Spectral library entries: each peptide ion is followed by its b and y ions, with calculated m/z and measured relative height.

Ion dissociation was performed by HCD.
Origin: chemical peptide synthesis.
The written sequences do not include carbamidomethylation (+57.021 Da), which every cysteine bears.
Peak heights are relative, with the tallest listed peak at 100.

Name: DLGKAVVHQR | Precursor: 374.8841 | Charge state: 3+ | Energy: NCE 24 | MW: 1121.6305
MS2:
175.1190 | 4 <y1>
220.6219 | 12 <y3++>
229.1183 | 10 <b2>
270.1561 | 4 <y4++>
303.1775 | 14 <y2>
319.6903 | 2 <y5++>
355.2088 | 16 <y6++>
410.7374 | 3 <b8++>
419.2563 | 8 <y7++>
440.2365 | 31 <y3>
447.7670 | 100 <y8++>
485.2718 | 3 <b5>
504.3091 | 3 <y9++>
539.3049 | 21 <y4>
584.3402 | 10 <b6>
638.3733 | 15 <y5>
683.4086 | 3 <b7>
709.4104 | 24 <y6>

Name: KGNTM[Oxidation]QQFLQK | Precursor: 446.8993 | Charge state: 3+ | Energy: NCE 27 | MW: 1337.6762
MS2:
147.1128 | 41 <y1>
268.1656 | 3 <y4++>
274.6285 | 17 <b5++>
275.1714 | 30 <y2>
300.1666 | 12 <b3>
338.6578 | 33 <b6++>
388.2554 | 42 <y3>
396.2242 | 3 <y6++>
401.2143 | 37 <b4>
402.6871 | 14 <b7++>
469.7419 | 4 <y7++>
476.2213 | 10 <b8++>
535.3239 | 100 <y4>
548.2497 | 34 <b5>
663.3824 | 28 <y5>
676.3083 | 23 <b6>
791.4410 | 21 <y6>
804.3669 | 19 <b7>
951.4353 | 10 <b8>
1064.5193 | 3 <b9>

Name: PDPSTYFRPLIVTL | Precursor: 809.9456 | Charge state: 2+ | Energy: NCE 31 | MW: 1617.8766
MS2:
132.1019 | 20 <y1>
213.0870 | 100 <b2>
233.1496 | 99 <y2>
310.1397 | 7 <b3>
332.2180 | 12 <y3>
397.1718 | 5 <b4>
498.2195 | 5 <b5>
644.3402 | 31 <b11++>
655.4389 | 6 <y6>
693.8745 | 23 <b12++>
703.9058 | 22 <y12++>
744.3983 | 13 <b13++>
811.5400 | 11 <y7>
958.6084 | 32 <y8>
964.4523 | 11 <b8>
1121.6718 | 38 <y9>
1222.7194 | 30 <y10>
1287.6732 | 23 <b11>
1309.7515 | 24 <y11>
1386.7416 | 21 <b12>
1406.8042 | 78 <y12>
1521.8312 | 12 <y13>

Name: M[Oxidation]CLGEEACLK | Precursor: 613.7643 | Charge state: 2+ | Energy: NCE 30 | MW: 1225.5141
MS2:
147.1128 | 7 <y1>
260.1969 | 6 <y2>
308.0733 | 46 <b2>
420.2275 | 12 <y3>
421.1574 | 30 <b3>
478.1789 | 2 <b4>
491.2646 | 14 <y4>
540.2466 | 2 <y9++>
607.2214 | 2 <b5>
620.3073 | 17 <y5>
736.2640 | 2 <b6>
749.3498 | 11 <y6>
806.3713 | 100 <y7>
919.4553 | 54 <y8>
1079.4860 | 13 <y9>